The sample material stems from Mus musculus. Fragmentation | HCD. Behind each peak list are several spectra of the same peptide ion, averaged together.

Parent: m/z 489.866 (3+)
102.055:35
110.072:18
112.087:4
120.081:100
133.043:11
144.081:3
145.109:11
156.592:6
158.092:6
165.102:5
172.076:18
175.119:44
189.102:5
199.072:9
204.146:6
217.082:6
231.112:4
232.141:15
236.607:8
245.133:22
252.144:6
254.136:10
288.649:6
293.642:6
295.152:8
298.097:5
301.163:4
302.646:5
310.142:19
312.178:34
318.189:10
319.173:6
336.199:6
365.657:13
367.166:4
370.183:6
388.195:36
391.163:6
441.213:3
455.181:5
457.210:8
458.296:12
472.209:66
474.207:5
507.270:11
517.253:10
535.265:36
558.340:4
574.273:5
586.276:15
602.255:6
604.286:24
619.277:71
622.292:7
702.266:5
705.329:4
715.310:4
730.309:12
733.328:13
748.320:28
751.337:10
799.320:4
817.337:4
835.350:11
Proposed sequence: [iTRAQ4plex]-SSS[Phospho]FSEFC[Carbamidomethyl]HR (prob. 0.90) / [iTRAQ4plex]-SS[Phospho]SFSEFC[Carbamidomethyl]HR (prob. 0.05)
The site of the modification is ambiguous.
Mods: an iTRAQ 4-plex tag on the N-terminus, phosphorylation on S3 and carbamidomethylation on C8; Formula: C56[13C]3H87N17[15N]O22PS; Explained intensity: 74%; Bonds covered: 8 of 9
Annotated peaks for the first candidate:
ion	m/z
y1+	175.119
y2+	312.178
y2++	156.592
y3+	472.209
y3++	236.607
y4+	619.277
y4++	310.142
y5+	748.320
y6+	835.350
b1+	232.141
b2+	319.173
y1-NH3+	158.092
y2-NH3+	295.152
y3-NH3+	455.181
y4-NH3+	602.255
y5-H2O+	730.309
y5-H2O++	365.657
y6-H2O+	817.337
b2-H2O+	301.163
b3-H3PO4+	388.195
b4-H3PO4+	535.265
b5-H3PO4+	622.292
b5-H2O+	702.266
b6-H3PO4+	751.337
a1+	204.146
p-H3PO4+++	457.210
int. SE-H2O	199.072
int. SE	217.082
int. C[Carbamidomethyl]H	298.097
immonium E	102.055
immonium H	110.072
immonium R-NH3	112.087
immonium F	120.081
immonium C(cam)	133.043
cleaved tag	145.109